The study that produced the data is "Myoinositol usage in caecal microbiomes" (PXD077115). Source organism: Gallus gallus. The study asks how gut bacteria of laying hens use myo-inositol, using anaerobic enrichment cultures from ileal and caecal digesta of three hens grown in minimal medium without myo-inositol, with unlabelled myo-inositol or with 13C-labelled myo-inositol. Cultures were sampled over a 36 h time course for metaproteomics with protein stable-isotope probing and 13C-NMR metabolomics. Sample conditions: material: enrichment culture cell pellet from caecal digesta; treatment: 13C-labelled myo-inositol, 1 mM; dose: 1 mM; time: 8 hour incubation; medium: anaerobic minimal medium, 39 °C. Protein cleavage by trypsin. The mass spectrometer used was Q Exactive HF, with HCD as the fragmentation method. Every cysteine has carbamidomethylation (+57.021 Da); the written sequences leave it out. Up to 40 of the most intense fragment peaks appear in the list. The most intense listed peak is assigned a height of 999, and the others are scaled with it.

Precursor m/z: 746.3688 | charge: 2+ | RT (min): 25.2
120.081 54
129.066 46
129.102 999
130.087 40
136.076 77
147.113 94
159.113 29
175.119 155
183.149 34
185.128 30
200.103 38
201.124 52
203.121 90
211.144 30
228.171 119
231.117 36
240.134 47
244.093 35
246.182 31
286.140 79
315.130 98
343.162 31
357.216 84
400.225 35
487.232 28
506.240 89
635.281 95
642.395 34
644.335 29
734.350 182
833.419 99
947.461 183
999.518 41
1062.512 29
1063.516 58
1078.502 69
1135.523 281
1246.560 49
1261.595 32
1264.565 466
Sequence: VKEGMNVVEAMER, probability 99%
Molecular formula: C61H106N18O21S2
Explained intensity: 46%
Bond coverage: 9 of 12
Precursor neutral mass: 1490.723 Da
Identified fragments: 175.119 is y1, 211.144 is b2-17, 228.171 is b2, 357.216 is b3, 506.240 is y4, 635.281 is y5, 734.350 is y6, 833.419 is y7, 947.461 is y8, 1078.502 is y9, 1135.523 is y10, 1246.560 is y11-18, 1264.565 is y11